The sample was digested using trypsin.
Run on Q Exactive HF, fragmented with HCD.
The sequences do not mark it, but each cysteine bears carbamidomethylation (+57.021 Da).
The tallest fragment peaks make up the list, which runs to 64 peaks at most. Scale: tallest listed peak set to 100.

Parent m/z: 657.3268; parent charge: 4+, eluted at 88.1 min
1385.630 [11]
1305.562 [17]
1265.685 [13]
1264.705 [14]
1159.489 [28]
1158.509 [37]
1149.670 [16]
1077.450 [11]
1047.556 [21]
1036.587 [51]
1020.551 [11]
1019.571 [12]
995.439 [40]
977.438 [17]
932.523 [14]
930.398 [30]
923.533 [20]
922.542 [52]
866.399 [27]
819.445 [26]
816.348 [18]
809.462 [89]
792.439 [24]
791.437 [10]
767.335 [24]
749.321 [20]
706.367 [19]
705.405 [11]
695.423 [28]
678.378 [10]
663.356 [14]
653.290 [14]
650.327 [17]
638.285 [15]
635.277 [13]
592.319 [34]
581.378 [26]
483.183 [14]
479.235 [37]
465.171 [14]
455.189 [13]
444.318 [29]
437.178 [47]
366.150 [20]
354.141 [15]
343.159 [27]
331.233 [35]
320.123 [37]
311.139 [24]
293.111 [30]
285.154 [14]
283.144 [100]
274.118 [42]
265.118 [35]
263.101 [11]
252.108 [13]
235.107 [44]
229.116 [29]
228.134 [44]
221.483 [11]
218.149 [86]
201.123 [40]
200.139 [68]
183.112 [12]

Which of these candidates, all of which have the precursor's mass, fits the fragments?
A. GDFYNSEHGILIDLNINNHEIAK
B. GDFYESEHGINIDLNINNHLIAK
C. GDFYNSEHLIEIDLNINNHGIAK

Best fit: B

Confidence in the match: confident, 99%
Marked peaks: 218.149 [y(2)], 331.233 [y(3)], 444.318 [y(4)], 581.378 [y(5)], 695.423 [y(6)], 809.462 [y(7)], 922.542 [y(8)], 1036.587 [y(9)], 1149.670 [y(10)], 1264.705 [y(11)], 320.123 [b(3)], 483.183 [b(4)], 200.139 [y(2)-H2O], 201.123 [y(2)-NH3], 792.439 [y(7)-NH3], 1019.571 [y(9)-NH3], 465.171 [b(4)-H2O], 455.189 [a(4)], 285.154 [internal GIN], 343.159 [internal NID], 354.141 [internal SEH], 366.150 [internal NNH], 479.235 [internal INNH]